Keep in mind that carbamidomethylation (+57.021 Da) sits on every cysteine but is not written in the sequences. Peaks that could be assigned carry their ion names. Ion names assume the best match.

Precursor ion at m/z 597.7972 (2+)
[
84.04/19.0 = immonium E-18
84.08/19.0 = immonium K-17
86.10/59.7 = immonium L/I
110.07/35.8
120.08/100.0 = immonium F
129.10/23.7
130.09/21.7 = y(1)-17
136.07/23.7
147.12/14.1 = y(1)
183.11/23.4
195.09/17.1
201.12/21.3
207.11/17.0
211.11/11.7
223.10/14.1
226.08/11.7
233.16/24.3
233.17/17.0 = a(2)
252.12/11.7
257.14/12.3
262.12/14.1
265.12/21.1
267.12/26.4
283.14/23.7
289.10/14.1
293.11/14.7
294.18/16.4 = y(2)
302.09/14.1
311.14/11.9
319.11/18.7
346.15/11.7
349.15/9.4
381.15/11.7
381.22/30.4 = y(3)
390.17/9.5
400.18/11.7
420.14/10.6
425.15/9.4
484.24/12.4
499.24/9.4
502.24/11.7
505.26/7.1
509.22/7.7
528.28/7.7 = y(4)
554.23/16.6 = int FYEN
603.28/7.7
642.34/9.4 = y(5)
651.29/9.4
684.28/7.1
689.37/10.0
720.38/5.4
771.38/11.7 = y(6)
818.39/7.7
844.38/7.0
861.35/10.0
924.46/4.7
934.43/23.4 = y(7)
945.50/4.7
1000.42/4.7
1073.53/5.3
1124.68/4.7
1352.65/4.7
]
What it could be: {"LFYENFSFK": "99%"}
Modifications: none; Mass error: +3.5 ppm; Explained intensity: 37%; Backbone bonds with an ion: 7 of 8; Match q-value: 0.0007; Protein match: Beta sliding clamp (dnaN, O25242); Taxon: Helicobacter pylori

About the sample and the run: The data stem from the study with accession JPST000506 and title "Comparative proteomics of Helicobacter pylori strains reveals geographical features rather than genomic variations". Enzyme: trypsin.